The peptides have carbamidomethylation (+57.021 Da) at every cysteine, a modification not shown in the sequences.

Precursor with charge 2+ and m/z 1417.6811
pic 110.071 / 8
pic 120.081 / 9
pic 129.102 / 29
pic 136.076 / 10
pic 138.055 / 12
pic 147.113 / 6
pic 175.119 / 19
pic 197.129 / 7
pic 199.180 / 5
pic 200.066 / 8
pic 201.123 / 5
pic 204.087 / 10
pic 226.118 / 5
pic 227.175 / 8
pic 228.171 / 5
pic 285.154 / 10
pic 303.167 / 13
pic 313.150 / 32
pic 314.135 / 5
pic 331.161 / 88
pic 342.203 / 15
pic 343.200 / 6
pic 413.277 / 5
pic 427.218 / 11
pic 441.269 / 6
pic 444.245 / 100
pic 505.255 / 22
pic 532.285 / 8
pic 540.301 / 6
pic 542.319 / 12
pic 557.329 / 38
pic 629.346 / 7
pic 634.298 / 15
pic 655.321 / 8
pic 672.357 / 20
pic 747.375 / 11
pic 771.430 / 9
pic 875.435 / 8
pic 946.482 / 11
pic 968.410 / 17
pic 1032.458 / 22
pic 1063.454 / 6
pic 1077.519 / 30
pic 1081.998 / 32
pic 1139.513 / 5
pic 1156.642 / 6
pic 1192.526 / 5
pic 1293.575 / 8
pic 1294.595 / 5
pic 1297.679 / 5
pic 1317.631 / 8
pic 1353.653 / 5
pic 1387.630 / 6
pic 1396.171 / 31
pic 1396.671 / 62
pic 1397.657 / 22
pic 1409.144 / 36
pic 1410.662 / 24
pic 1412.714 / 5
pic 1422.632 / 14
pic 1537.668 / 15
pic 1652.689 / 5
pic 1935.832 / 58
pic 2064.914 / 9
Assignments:
y1 +R 175.119
y4 +ACV 505.255
y5 +E 634.298
y6 +L 747.375
y7 +Q 875.435
y8 +A 946.482
y9 +M 1077.519
y10 +D 1192.526
y11 +T 1293.575
y12 +E 1422.632
y13 +D 1537.668
y14 +D 1652.689
y16 +PW 1935.832
y16++ 968.410
y17++ +K 1032.458
y18++ +V 1081.998
y19++ +D 1139.513
b3 +[+43.0058]-SSI 331.161
b4 +L 444.245
b5 +L 557.329
b6 +D 672.357
b7 +V 771.430
b11 1297.679
b12 +D 1412.714
b2-H2O 200.066
b3-H2O 313.150
a3 303.167
p-NH3++ 1409.144
int. IL-CO 199.180
int. SI 201.123
int. IL 227.175
int. VK 228.171
int. LLD 342.203
int. DVK 343.200
int. LLDV 441.269
Best candidate: [+43.0058]-SSILLDVKPWDDETDMAQLEACVR
Chance of being right: 0.99
Mods: carbamylation on the N-terminus; Calculated mass: 2833.3262 Da; Explained intensity: 67%; Protein: Elongation factor 1-delta (EEF1D, P29692); Location: 196-219; Organism: Homo sapiens; Order taken from the database: S1-I3, P9-W10, A21-V23

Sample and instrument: The sample was taken from Homo sapiens. Recorded for this sample: material: cell line; strain: KURAMOCHI. Proteins were cut into peptides with trypsin. Frag. method: HCD.